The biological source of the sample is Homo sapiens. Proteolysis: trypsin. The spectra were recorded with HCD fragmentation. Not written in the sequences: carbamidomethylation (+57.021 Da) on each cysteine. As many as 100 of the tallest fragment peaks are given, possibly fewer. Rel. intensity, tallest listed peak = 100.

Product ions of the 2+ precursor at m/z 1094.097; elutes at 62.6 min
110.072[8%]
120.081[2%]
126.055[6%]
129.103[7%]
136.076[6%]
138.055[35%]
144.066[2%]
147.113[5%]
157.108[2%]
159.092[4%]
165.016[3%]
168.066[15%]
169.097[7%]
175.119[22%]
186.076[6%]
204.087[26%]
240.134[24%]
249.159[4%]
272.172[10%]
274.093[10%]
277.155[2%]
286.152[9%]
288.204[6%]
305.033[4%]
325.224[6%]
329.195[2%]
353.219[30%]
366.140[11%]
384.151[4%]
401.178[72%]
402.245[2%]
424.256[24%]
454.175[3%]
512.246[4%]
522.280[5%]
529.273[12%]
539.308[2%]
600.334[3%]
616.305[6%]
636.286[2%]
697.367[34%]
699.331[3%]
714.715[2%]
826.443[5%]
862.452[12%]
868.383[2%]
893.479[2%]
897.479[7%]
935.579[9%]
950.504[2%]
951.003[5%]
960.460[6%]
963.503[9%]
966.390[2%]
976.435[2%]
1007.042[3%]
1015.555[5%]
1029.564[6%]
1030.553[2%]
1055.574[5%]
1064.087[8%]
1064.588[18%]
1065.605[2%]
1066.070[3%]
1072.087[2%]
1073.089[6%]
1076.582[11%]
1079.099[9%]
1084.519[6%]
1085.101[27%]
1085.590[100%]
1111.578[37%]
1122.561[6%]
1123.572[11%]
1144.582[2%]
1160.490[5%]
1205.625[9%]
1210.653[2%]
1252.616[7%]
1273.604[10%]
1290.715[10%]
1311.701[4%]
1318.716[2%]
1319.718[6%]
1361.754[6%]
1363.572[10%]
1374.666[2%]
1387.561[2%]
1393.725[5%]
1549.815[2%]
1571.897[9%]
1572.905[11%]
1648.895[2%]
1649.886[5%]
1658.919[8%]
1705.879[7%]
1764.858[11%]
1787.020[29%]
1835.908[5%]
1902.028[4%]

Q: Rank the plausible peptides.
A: REDKSPIAPEELALVHNLR [high, 99%]

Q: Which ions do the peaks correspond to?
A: 110.072 -> Imm-H, 157.108 -> y(1)-H2O, 169.097 -> int(AP), 175.119 -> y(1), 286.152 -> b(2), 288.204 -> y(2), 384.151 -> b(3)-NH3, 401.178 -> b(3), 402.245 -> y(3), 512.246 -> b(4)-NH3, 522.280 -> y(4)-NH3, 529.273 -> b(4), 539.308 -> y(4), 616.305 -> b(5), 826.443 -> b(7), 893.479 -> b(16)++, 897.479 -> b(8), 935.579 -> y(8), 950.504 -> b(17)++, 951.003 -> b(17)++ isotope, 1007.042 -> b(18)++, 1085.101 -> parent-H2O++, 1085.590 -> parent-NH3++, 1123.572 -> b(10), 1252.616 -> b(11), 1290.715 -> y(11), 1361.754 -> y(12), 1549.815 -> b(14), 1571.897 -> y(14), 1572.905 -> y(14) isotope, 1648.895 -> b(15), 1658.919 -> y(15), 1787.020 -> y(16)

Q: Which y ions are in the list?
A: y1, y2, y3, y4, y8, y11, y12, y14, y15 and y16.

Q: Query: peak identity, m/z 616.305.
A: Identity of m/z 616.305: b(5) - the first 5 residues (REDKS), charge 1+.